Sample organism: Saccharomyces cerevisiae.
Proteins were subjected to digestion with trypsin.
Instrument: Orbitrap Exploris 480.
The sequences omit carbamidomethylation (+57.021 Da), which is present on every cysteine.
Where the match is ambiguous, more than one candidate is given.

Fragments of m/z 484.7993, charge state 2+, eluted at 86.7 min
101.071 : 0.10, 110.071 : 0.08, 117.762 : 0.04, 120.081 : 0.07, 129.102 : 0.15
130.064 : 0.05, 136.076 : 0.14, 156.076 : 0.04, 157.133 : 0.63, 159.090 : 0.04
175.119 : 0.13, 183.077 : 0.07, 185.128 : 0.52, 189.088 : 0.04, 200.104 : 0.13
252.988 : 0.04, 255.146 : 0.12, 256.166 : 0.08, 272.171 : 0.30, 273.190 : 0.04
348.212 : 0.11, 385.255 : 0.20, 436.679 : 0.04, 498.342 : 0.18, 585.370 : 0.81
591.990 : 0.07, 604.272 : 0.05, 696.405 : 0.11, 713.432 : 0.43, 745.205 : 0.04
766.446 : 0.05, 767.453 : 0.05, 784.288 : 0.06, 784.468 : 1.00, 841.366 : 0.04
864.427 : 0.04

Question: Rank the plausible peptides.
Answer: ALAQSLIPR (confidence 99%)

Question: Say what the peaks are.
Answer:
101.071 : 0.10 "imm. Q", 110.071 : 0.08 "?", 117.762 : 0.04 "?", 120.081 : 0.07 "?", 129.102 : 0.15 "?"
130.064 : 0.05 "?", 136.076 : 0.14 "?", 156.076 : 0.04 "?", 157.133 : 0.63 "a2", 159.090 : 0.04 "?"
175.119 : 0.13 "y1", 183.077 : 0.07 "?", 185.128 : 0.52 "b2", 189.088 : 0.04 "?", 200.104 : 0.13 "internal-AQ"
252.988 : 0.04 "?", 255.146 : 0.12 "y2-NH3", 256.166 : 0.08 "b3", 272.171 : 0.30 "y2", 273.190 : 0.04 "?"
348.212 : 0.11 "y6-H2O^2+", 385.255 : 0.20 "y3", 436.679 : 0.04 "?", 498.342 : 0.18 "y4", 585.370 : 0.81 "y5"
591.990 : 0.07 "?", 604.272 : 0.05 "?", 696.405 : 0.11 "y6-NH3", 713.432 : 0.43 "y6", 745.205 : 0.04 "?"
766.446 : 0.05 "?", 767.453 : 0.05 "?", 784.288 : 0.06 "?", 784.468 : 1.00 "y7", 841.366 : 0.04 "?"
864.427 : 0.04 "?"

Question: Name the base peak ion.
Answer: The peak at m/z 784.468 belongs to y7, i.e. the last 7 residues (AQSLIPR), charge 1+.